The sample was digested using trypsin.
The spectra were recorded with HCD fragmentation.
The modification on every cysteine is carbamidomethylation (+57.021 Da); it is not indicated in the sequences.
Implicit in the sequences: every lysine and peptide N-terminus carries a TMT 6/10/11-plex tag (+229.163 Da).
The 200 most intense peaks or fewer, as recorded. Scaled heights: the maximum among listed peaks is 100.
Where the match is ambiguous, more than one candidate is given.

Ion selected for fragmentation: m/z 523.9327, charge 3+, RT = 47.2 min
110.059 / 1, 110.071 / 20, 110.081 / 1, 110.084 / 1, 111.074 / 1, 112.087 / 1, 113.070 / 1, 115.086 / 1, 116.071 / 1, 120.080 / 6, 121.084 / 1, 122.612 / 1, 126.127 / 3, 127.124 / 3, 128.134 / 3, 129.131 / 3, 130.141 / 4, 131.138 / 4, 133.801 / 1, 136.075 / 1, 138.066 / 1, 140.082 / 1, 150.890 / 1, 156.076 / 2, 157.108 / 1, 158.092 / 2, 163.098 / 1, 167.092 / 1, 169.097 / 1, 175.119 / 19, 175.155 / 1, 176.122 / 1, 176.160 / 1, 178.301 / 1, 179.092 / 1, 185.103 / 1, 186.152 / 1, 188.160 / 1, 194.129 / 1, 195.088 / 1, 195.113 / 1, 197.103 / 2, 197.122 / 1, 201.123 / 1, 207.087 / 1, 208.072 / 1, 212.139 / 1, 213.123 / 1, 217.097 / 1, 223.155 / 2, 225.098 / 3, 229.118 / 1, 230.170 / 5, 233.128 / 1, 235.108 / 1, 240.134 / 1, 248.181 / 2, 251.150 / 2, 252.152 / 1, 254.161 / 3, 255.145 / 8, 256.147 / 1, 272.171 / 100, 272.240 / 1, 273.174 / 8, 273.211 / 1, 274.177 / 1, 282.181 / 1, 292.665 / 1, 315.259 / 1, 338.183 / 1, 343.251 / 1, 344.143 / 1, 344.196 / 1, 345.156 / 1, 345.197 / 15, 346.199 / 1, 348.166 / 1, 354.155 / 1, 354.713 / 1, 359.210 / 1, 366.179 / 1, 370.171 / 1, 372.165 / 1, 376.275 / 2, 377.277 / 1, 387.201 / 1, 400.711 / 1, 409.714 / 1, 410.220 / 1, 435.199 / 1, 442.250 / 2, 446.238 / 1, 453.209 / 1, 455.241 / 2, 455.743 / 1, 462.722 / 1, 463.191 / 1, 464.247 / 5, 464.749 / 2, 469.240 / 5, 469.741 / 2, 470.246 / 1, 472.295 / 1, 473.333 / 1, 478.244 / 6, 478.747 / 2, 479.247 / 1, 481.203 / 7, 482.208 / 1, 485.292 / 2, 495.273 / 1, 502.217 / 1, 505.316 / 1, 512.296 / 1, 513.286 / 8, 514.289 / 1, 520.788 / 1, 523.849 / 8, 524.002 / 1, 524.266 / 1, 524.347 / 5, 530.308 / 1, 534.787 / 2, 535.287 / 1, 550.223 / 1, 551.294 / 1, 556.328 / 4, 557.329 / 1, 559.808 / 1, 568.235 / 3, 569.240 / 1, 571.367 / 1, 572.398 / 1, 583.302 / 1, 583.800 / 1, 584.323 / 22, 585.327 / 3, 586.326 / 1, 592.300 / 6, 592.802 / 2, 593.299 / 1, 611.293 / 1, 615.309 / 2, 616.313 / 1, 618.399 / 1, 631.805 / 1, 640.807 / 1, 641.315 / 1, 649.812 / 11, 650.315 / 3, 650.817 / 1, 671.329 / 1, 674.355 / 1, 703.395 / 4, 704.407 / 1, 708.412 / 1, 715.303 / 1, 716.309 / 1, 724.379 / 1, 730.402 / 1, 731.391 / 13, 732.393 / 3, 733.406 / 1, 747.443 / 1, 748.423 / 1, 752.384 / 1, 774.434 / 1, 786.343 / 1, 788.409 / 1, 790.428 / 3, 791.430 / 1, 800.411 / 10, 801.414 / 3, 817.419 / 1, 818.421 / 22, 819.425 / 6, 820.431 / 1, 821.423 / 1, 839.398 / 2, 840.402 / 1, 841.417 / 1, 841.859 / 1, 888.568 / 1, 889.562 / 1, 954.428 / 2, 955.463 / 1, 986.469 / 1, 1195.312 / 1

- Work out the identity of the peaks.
  272.171 -> y2, 584.323 -> b4, 818.421 -> b6, 110.071 -> imm(H), 175.119 -> y1, 345.197 -> b1, 731.391 -> b5, 649.812 -> b10^2, 800.411 -> b6-18, 273.174 -> y2 iso1, 513.286 -> b3, 255.145 -> y2-17, 481.203 -> internal-HLDD, 120.080 -> imm(F), 592.300 -> b9^2, 478.244 -> b7^2, 819.425 -> b6 iso1, 230.170 -> cleaved tag, 469.240 -> b7-18^2, 556.328 -> a4, 703.395 -> a5, 131.138 -> tag reporter, 130.141 -> tag reporter, 585.327 -> b4 iso1, 225.098 -> internal-SH, 127.124 -> tag reporter, 126.127 -> tag reporter, 650.315 -> b10^2 iso1, 790.428 -> a6, 254.161 -> y2-18, 129.131 -> tag reporter, 128.134 -> tag reporter, 732.393 -> b5 iso1, 801.414 -> b6-18 iso1, 251.150 -> internal-HL, 197.103 -> internal-SH-28, 592.802 -> b9^2 iso1, 442.250 -> b2, 223.155 -> internal-HL-28, 839.398 -> y7, 485.292 -> a3, 615.309 -> y5, 469.741 -> b7-18^2 iso1, 478.747 -> b7^2 iso1, 534.787 -> b8^2, 158.092 -> y1-17, 366.179 -> internal-HLD, 346.199 -> b1 iso1, 482.208 -> internal-HLDD iso1, 820.431 -> b6 iso2, 514.289 -> b3 iso1, 640.807 -> b10-18^2, 338.183 -> internal-SHL, 650.817 -> b10^2 iso2, 453.209 -> internal-SHLD, 387.201 -> y3, 791.430 -> a6 iso1, 593.299 -> b9^2 iso2, 157.108 -> y1-18, 557.329 -> a4 iso1, 207.087 -> internal-SH-18, 240.134 -> internal-PAA, 176.122 -> y1 iso1, 112.087 -> imm(R-17), 217.097 -> internal-FS-18, 111.074 -> imm(H) iso1, 586.326 -> b4 iso2, 535.287 -> b8^2 iso1, 169.097 -> internal-PA, 372.165 -> internal-FSH, 256.147 -> y2-17 iso1, 344.143 -> internal-LDD, 274.177 -> y2 iso2, 354.155 -> internal-FSH-18, 229.118 -> internal-LD, 611.293 -> internal-PAAFSH, 840.402 -> y7 iso1, 495.273 -> b3-18, 201.123 -> internal-LD-28, 235.108 -> internal-FS, 986.469 -> y8, 121.084 -> imm(F) iso1, 616.313 -> y5 iso1, 470.246 -> b7-18^2 iso2, 641.315 -> b10-18^2 iso1, 252.152 -> internal-HL iso1, 370.171 -> y3-17, 479.247 -> b7^2 iso2

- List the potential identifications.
  DPAAFSHLDDPR (99%)

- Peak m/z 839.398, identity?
  m/z 839.398 represents y7, namely the last 7 residues (SHLDDPR), charge 1+.